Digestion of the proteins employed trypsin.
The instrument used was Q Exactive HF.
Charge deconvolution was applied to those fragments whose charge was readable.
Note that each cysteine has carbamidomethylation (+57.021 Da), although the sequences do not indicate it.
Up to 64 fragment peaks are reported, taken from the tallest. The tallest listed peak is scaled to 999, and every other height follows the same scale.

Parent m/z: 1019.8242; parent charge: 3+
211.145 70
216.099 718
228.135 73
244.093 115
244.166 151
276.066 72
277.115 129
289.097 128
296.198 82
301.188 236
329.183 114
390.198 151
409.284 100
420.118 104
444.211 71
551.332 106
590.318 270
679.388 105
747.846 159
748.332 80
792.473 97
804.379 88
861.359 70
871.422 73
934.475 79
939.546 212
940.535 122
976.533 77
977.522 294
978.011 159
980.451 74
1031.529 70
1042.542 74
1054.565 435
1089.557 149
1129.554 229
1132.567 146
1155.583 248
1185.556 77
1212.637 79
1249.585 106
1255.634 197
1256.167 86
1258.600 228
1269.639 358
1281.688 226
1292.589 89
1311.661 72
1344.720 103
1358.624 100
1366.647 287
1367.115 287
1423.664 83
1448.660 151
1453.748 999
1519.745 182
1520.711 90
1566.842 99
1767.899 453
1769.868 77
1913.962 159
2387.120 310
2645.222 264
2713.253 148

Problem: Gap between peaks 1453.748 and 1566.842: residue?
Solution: With a residue mass of 113.084, leucine or isoleucine (L/I) matches the gap of 113.094.

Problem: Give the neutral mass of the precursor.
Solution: Neutral mass: 3056.451 Da; formula: (m/z − 1.00728) × 3.

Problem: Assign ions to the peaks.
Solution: 244.166 y2 +PK, 301.188 y3 +G, 551.332 y5 +HL, 679.388 y6 +Q, 792.473 y7 +L, 939.546 y8 +F, 1054.565 y9 +D, 1281.688 y11 +NL, 1453.748 y13 +GD, 1566.842 y14 +L, 1767.899 y16 +SN, 977.522 y18²⁺ +SV, 1155.583 y21²⁺ +DQL, 1255.634 y23²⁺ +SL, 420.118 b4, 1089.557 y20-NH3²⁺, 329.183 int QSL, 444.211 int QSLD

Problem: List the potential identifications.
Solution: GSDCQSLDQLSVSNLGDNLDFLQHLGPK (confident, 99%)

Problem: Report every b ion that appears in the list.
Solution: b4.

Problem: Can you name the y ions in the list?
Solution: y2, y3, y5, y6, y7, y8, y9, y11, y13, y14, y16, y18, y21 and y23.

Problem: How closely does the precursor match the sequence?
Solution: Theory gives m/z 1019.8243; the error is then -0.1 ppm.